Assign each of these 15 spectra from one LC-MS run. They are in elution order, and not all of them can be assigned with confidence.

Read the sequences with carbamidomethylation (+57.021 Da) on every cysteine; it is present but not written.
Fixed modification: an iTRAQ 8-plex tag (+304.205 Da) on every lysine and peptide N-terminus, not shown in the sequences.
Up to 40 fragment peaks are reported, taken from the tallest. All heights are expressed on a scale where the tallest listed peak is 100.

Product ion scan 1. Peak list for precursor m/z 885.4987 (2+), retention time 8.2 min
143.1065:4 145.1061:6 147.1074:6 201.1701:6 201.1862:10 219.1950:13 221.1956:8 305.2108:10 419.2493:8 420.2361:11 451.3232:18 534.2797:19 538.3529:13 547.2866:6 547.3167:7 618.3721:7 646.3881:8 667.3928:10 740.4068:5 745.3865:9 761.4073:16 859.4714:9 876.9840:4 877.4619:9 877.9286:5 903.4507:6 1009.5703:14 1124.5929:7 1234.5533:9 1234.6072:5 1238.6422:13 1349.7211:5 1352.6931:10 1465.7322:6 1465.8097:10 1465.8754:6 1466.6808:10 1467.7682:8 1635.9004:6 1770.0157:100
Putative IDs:
  NAGVN[Deamidated]GSVVSEK: near certain, 98%
Formula: C61[13C]14H128N20[15N]2O26; Observed mass: 1768.983 Da
Explained peaks:
451.32 → y1
667.39 → y3
1009.57 → y7
1124.59 → y8
419.25 → b1
547.32 → b3
646.39 → b4
761.41 → b5
876.98 → p-NH3^2
305.21 → tag ion

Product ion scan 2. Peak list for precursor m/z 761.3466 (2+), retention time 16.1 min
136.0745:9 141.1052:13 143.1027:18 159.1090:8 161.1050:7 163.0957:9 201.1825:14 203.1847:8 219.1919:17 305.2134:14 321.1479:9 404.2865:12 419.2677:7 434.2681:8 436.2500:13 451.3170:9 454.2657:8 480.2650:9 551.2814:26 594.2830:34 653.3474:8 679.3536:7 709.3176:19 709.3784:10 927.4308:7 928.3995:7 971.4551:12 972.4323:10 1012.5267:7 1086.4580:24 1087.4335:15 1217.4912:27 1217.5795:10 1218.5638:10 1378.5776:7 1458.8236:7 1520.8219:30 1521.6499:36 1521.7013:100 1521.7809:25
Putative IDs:
  MN[Deamidated]FDDNAAYR: near certain, 99%
Formula: C58[13C]7H96N17[15N]O22S; Observed mass: 1520.679 Da
Explained peaks:
480.27 → y4
709.32 → y6
1086.46 → y9
436.25 → b1
551.28 → b2
928.40 → b5
1521.70 → p
136.07 → immonium Y
305.21 → tag ion

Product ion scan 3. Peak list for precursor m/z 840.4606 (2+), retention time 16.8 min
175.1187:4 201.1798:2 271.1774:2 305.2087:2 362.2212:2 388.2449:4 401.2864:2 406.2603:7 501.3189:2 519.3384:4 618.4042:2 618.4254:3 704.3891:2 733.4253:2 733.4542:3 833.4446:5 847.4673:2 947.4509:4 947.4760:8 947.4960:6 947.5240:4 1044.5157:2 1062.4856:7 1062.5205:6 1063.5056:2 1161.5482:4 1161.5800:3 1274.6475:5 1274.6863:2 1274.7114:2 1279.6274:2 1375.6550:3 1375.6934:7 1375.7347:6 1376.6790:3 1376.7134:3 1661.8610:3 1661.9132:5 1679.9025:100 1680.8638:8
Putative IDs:
  TIVN[Deamidated]NESSEIIR: near certain, 98%
Formula: C64[13C]7H122N19[15N]O26; Taxon: Arachis hypogaea; Observed mass: 1678.907 Da
Explained peaks:
175.12 → y1
401.29 → y3
704.39 → y6
833.44 → y7
947.48 → y8
1062.52 → y9
1161.58 → y10
1274.65 → y11
406.26 → b1
519.34 → b2
618.40 → b3
733.43 → b4
847.47 → b5
1279.63 → b9
271.18 → y2-NH3
1044.52 → y9-H2O
1375.69 → b10-NH3
1679.90 → p

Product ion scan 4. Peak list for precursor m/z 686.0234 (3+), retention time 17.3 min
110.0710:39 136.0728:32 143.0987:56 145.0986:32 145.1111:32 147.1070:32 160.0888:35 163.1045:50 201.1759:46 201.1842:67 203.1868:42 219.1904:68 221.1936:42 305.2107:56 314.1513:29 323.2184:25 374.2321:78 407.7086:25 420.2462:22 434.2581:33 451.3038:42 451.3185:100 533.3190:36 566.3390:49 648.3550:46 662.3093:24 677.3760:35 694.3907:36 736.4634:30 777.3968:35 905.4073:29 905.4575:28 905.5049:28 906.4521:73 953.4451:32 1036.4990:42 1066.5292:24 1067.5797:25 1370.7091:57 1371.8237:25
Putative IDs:
  EVDEQMINVQN[Deamidated]K: toss-up, 50%
  EVDEQMLNVQN[Deamidated]K: toss-up, 50%
Observed mass: 2055.048 Da
Explained peaks (first sequence):
451.32 → y1
566.34 → y2
434.26 → b1
533.32 → b2
648.36 → b3
777.40 → b4
905.46 → b5
1036.50 → b6
677.38 → y3-NH3

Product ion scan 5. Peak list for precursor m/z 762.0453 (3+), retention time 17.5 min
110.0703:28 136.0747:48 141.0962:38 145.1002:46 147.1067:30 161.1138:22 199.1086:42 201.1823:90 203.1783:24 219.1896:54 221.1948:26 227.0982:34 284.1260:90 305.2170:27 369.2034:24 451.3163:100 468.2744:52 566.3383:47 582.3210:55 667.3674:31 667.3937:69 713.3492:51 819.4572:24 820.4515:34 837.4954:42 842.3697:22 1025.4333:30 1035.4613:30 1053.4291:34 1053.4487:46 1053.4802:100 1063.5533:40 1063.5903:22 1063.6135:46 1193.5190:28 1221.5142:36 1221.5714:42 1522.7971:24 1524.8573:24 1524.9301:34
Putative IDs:
  YNMEN[Ammonia-loss]GGPAPEGITDK: likely, 70%
  other: long shot, 30%
Observed mass: 2283.114 Da
Explained peaks:
451.32 → y1
566.34 → y2
667.39 → y3
837.50 → y5
1063.59 → y7
468.27 → b1
582.32 → b2
713.35 → b3
1053.45 → b7
1221.57 → b9
1035.46 → b7-H2O
136.07 → immonium Y

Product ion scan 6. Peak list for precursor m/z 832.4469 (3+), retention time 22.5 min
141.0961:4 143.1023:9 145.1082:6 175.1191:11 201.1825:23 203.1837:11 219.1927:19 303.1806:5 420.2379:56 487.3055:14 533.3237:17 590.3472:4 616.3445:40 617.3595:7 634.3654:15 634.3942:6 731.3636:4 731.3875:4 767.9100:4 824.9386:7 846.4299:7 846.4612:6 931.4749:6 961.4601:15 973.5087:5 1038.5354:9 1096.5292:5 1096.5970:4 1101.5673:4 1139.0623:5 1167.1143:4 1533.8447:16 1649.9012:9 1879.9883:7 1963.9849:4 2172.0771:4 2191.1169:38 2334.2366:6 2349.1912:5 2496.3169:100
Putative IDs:
  DITPDDKQELDEALQR with an M+1 precursor: likely, 80%
  DITPDDKQ[Deamidated]ELDEALQR: long shot, 10%
Observed mass: 2494.319 Da (M+1 peak)
Explained peaks (first sequence):
175.12 → y1
303.18 → y2
487.31 → y4
616.34 → y5
731.36 → y6
973.51 → y8
1101.57 → y9
1533.84 → y10
824.94 → y11^2
420.24 → b1
533.32 → b2
634.37 → b3
846.46 → b5
961.46 → b6
1096.60 → b14^2
931.47 → b11-NH3^2

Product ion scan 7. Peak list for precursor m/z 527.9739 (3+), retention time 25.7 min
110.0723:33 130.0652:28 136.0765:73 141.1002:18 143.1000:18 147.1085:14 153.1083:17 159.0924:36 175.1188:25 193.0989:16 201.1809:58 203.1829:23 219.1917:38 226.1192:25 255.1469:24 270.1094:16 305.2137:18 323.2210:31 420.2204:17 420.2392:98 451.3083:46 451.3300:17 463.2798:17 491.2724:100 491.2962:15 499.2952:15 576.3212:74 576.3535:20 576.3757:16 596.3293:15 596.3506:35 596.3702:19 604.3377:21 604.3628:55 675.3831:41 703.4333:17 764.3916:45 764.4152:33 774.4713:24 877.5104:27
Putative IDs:
  DAIVLGYQLQR with an M+2 precursor: near certain, 98%
Formula: C64[13C]7H118N19[15N]O20; Taxon: Arachis hypogaea; Observed mass: 1580.900 Da (M+2 peak)
Explained peaks:
175.12 → y1
764.42 → y6
420.24 → b1
491.27 → b2
604.36 → b3
703.43 → b4
463.28 → a2
576.38 → a3
136.08 → immonium Y
305.21 → tag ion

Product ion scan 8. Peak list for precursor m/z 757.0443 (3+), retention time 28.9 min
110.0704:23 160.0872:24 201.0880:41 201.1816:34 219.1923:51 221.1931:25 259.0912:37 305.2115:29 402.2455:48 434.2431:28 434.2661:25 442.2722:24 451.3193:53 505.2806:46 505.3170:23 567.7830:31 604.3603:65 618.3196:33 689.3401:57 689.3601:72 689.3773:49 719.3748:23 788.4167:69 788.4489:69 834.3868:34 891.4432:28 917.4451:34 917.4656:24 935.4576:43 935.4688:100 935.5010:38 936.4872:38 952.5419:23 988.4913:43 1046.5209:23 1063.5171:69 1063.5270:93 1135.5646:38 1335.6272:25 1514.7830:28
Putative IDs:
  EAVDDTAGAAEFVATN[Deamidated]NLR: near certain, 98%
Formula: C89[13C]7H153N26[15N]O36; Taxon: Arachis hypogaea; Observed mass: 2268.111 Da
Explained peaks:
402.25 → y3
618.32 → y5
689.36 → y6
788.42 → y7
935.50 → y8
1135.56 → y10
604.36 → b3
719.37 → b4
935.46 → b6
1063.52 → b8
1046.52 → y9-H2O
917.45 → b6-H2O
988.49 → b7-H2O
305.21 → tag ion

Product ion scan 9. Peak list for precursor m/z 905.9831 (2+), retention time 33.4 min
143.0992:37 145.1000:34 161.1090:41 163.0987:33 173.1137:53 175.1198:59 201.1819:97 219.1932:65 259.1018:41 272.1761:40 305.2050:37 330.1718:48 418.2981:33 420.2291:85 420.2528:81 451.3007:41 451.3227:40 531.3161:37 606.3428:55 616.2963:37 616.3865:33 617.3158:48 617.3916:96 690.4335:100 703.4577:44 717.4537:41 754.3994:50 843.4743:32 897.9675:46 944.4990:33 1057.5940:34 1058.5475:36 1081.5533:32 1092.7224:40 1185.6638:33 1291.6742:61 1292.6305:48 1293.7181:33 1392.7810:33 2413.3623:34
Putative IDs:
  DVSFLTN[Deamidated]LPGASER: long shot, 35%
  DVSFLTNLPGASER with an M+1 precursor: long shot, 20%
  other: toss-up, 45%
Observed mass: 1809.952 Da
Explained peaks (first sequence):
175.12 → y1
616.30 → y6
1058.55 → y10
1292.63 → y12
606.34 → b3

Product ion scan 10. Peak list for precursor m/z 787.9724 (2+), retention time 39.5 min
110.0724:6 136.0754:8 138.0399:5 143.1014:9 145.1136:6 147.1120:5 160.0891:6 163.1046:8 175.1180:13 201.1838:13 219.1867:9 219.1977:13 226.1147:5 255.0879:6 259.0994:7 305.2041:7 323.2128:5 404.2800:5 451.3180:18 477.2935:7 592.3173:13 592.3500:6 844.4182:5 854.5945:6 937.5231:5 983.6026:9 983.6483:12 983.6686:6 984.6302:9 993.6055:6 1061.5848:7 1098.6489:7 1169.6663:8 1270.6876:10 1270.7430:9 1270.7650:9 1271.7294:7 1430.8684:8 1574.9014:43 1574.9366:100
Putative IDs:
  TAN[Deamidated]ELNLLILR: near certain, 99%
Formula: C63[13C]7H123N18[15N]O21; Observed mass: 1573.930 Da
Explained peaks:
175.12 → y1
854.59 → y7
983.60 → y8
1098.65 → y9
1169.67 → y10
477.29 → b2
592.32 → b3
1061.58 → b7
1270.74 → b9-NH3
1574.94 → p

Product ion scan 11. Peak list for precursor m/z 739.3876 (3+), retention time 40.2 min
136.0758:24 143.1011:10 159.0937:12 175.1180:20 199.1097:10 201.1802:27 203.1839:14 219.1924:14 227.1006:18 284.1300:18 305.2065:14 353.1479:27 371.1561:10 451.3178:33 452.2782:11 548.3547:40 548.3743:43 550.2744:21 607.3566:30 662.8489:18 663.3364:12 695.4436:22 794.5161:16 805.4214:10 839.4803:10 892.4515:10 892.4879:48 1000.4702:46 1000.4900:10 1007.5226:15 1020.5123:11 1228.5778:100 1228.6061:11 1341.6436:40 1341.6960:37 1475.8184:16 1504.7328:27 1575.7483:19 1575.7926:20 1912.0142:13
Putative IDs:
  FFDRPLEN[Deamidated]GLDVGIYR: likely, 70%
  other: long shot, 30%
Observed mass: 2215.141 Da
Explained peaks:
175.12 → y1
607.36 → y5
892.49 → y8
1007.52 → y9
452.28 → b1
662.85 → b8^2
805.42 → b11^2
136.08 → immonium Y

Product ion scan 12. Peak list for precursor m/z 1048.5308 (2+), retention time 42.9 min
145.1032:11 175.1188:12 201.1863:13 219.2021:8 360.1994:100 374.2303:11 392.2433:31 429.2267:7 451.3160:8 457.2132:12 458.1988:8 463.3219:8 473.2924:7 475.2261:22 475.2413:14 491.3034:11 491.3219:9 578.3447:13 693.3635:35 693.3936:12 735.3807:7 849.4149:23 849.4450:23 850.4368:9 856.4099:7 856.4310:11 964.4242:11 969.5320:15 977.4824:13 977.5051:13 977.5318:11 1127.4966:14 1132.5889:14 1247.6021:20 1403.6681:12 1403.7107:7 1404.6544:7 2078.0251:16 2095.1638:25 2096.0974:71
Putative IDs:
  SVSDYLYNNFLN[Deamidated]GQR with an M+1 precursor: very likely, 90%
Formula: C86[13C]7H139N24[15N]O30; Taxon: Arachis hypogaea; Observed mass: 2095.047 Da (M+1 peak)
Explained peaks:
175.12 → y1
360.20 → y3
475.23 → y4
735.38 → y6
849.41 → y7
392.24 → b1
491.32 → b2
578.34 → b3
693.36 → b4
856.43 → b5
969.53 → b6
1132.59 → b7
457.21 → y4-H2O
458.20 → y4-NH3
463.32 → a2

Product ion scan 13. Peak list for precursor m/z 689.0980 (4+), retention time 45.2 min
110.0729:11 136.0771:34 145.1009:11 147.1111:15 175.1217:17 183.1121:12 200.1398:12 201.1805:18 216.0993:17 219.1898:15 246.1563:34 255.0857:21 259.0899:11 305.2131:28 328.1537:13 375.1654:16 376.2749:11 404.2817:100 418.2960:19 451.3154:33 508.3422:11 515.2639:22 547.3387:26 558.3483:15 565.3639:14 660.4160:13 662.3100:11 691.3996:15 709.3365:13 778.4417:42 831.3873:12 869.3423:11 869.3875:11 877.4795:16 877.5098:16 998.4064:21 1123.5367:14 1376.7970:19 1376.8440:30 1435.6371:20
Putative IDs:
  VPGYGVITNIIN[Ammonia-loss]GGLECGHGPDAR: long shot, 30%
  VPGYGVITN[Ammonia-loss]IINGGLECGHGPDAR: long shot, 10%
  other: toss-up, 60%
Observed mass: 2752.363 Da
Explained peaks (first sequence):
175.12 → y1
246.16 → y2
515.26 → y5
709.34 → y7
998.41 → y9
1435.64 → y14
404.28 → b1
558.35 → b3
778.44 → b5
877.51 → b6
216.10 → TN internal
375.17 → PGYG internal
110.07 → immonium H
136.08 → immonium Y
305.21 → tag ion

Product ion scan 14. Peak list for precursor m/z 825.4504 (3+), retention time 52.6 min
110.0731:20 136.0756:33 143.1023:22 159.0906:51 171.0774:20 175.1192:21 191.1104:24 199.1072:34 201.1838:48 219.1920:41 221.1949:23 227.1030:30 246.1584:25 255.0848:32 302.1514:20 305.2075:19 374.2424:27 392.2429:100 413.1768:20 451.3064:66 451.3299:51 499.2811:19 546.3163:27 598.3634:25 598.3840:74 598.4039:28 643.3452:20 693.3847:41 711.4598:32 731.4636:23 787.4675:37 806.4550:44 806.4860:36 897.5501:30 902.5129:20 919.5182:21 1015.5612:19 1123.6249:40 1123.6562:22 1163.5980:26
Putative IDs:
  SPGFLINETSPEWLFK with an M+1 precursor: toss-up, 45%
  SPGFLIN[Deamidated]ETSPEWLFK: toss-up, 40%
  other: long shot, 15%
Observed mass: 2473.329 Da (M+1 peak)
Explained peaks (first sequence):
598.38 → y2
711.46 → y3
897.55 → y4
1123.66 → y6
392.24 → b1
546.32 → b3
693.38 → b4
302.15 → PGF internal
374.24 → FLI internal
159.09 → immonium W

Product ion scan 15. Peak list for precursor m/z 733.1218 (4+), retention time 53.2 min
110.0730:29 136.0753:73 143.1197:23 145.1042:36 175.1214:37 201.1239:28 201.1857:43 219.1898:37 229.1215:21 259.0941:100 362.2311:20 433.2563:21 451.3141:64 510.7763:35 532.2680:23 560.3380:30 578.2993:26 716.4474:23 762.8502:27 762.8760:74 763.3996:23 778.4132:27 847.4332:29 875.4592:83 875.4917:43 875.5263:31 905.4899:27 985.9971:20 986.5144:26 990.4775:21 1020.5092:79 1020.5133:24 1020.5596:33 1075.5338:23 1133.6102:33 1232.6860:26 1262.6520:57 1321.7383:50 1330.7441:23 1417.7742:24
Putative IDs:
  RLTDDDIEFDMIGIDPSLANAFR with an M+1 precursor: very likely, 90%
Formula: C121[13C]7H202N33[15N]O42S; Taxon: Arachis hypogaea; Observed mass: 2928.458 Da (M+1 peak)
Explained peaks:
175.12 → y1
578.30 → y5
778.41 → y7
875.46 → y8
990.48 → y9
905.49 → b5
1020.51 → b6
510.78 → b6^2
1133.61 → b7
1262.65 → b8
762.88 → b10^2

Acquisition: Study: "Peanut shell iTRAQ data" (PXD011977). The analysed material came from Arachis hypogaea. Sample details: run type: fraction series; material: shell; extract: high-pH reversed-phase peptide fraction; itraq channels: mixed treatment conditions. The peptides result from digestion with trypsin. Instrument for these spectra: TripleTOF 5600.